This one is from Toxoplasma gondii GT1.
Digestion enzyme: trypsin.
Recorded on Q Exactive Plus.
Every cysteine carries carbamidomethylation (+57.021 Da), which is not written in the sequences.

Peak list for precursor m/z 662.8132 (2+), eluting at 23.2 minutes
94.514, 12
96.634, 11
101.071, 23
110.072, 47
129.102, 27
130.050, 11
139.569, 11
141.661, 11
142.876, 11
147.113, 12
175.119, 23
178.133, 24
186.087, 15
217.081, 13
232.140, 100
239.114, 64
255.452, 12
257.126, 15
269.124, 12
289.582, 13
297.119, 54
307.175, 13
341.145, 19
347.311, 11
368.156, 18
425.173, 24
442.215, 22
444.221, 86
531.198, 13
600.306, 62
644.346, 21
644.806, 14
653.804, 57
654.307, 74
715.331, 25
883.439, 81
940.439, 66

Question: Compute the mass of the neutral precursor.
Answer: Applying (m/z − 1.00728) × 2 yields 1323.612 Da.

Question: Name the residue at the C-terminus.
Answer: R, arginine.

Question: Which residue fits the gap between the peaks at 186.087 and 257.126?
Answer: Difference 71.039, in line with alanine (A) (residue mass 71.037).

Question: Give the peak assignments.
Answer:
ion	m/z
y1	175.119
y2	232.140
y4	444.221
y6	600.306
y7	715.331
y9	883.439
y9 2+	442.215
y10	940.439
b2	186.087
b3	257.126
b3-H2O	239.114
b4-NH3	297.119
b5-NH3	368.156
b6-NH3	425.173
a1	101.071
prec-H2O 2+	653.804
prec-NH3 2+	654.307
internal-GPAD	341.145

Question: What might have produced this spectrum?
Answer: QGAGAGPADGVPDGR (prob. 0.99)

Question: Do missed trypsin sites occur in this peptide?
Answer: Zero missed sites.

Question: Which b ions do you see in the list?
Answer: b2 and b3.